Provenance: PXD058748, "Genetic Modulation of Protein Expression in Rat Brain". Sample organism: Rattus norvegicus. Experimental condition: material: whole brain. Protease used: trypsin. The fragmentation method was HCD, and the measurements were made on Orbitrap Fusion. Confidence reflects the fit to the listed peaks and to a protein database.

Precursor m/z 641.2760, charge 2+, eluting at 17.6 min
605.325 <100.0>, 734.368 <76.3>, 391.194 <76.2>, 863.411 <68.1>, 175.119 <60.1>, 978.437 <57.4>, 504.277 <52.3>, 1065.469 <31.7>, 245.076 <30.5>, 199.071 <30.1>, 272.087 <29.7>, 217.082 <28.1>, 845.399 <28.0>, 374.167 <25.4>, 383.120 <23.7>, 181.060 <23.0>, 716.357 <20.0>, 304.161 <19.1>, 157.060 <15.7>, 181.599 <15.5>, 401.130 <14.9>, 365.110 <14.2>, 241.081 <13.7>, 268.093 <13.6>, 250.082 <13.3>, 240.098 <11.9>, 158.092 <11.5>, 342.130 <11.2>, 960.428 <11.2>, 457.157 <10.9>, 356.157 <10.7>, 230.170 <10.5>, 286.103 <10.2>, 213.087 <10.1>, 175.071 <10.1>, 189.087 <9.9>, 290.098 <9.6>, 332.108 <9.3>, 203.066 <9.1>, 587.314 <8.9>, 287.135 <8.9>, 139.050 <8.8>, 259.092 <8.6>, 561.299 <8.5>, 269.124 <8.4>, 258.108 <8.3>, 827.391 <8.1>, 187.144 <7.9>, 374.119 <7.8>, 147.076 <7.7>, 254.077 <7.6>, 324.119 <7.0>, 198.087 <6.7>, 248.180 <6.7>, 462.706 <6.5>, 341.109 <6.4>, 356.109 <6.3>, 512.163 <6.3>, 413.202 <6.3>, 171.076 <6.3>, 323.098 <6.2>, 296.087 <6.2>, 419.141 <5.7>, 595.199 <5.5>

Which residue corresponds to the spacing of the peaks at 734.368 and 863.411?
The gap equals 129.043 and corresponds to glutamate (E), which has a residue mass of 129.043.

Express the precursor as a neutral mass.
Using (m/z − 1.00728) × 2, the mass is 1280.537 Da.

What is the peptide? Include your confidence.
[+42.0106]-SSSDEETLSER
Confidence: 99%
Alternative assignments: none found

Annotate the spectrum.
147.08 int(SS-CO), 157.06 int(SS-H2O), 158.09 y1-NH3, 175.07 int(SS), 175.12 y1, 189.09 a2, 199.07 b2-H2O, 203.07 int(SD), 217.08 b2, 241.08 int(EE-H2O), 245.08 int(DE), 259.09 int(EE), 272.09 int(SSD-H2O), 286.10 b3-H2O, 287.14 y2-NH3, 290.10 int(SSD), 304.16 y2, 332.11 int(SDE), 356.11 int(DEE-H2O), 374.12 int(DEE), 374.17 y3-NH3, 391.19 y3, 401.13 b4-H2O, 419.14 b4, 504.28 y4, 587.31 y5-H2O, 605.33 y5, 716.36 y6-H2O, 734.37 y6, 845.40 y7-H2O, 863.41 y7, 960.43 y8-H2O, 978.44 y8, 1065.47 y9

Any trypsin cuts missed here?
None present.

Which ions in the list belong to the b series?
b2 and b4.

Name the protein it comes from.
Microtubule-actin cross-linking factor 1 (Macf1, D3ZHV2), residues 2 to 12.

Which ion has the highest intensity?
What appears at m/z 605.325 is y5, namely the last 5 residues (TLSER), charge 1+.